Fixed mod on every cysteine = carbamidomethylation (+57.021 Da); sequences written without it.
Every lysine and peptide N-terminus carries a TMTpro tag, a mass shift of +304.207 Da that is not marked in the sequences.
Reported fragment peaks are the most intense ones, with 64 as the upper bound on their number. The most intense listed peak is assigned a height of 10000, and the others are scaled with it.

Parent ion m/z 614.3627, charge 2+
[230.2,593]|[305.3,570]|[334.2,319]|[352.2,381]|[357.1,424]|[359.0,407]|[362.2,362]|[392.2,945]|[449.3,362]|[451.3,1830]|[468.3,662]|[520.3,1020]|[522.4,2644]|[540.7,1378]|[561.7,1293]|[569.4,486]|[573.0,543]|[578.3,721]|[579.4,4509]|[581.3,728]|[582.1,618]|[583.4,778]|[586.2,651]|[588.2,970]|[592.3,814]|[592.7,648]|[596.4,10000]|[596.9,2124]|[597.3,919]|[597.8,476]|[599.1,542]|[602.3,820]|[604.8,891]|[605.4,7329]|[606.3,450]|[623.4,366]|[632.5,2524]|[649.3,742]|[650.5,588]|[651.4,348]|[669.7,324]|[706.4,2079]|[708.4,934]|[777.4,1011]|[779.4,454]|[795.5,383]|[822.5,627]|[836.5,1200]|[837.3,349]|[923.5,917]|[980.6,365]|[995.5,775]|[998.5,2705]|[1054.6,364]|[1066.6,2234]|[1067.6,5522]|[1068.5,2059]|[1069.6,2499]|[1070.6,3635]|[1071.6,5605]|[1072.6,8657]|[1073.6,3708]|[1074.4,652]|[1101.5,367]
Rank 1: SGAGEAK - 0.80; none of these - 0.20
Peak labels: b1 at 392.2 | b2 at 449.3 | y1 at 451.3 | b3 at 520.3 | y2 at 522.4 | prec-18^2+ at 605.4 | y3 at 651.4 | b5 at 706.4 | y4 at 708.4 | b6 at 777.4 | y5 at 779.4 | y6 at 836.5 | y6 iso1 at 837.3

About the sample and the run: Sample species: Streptomyces formicae. Sample conditions: material: whole-cell biomass; medium: SFM agar; time: 5 days growth. Enzyme: trypsin. Peptides were fragmented with CID and the spectra were recorded on Orbitrap Eclipse. Fragment m/z values are accurate only to about 0.5.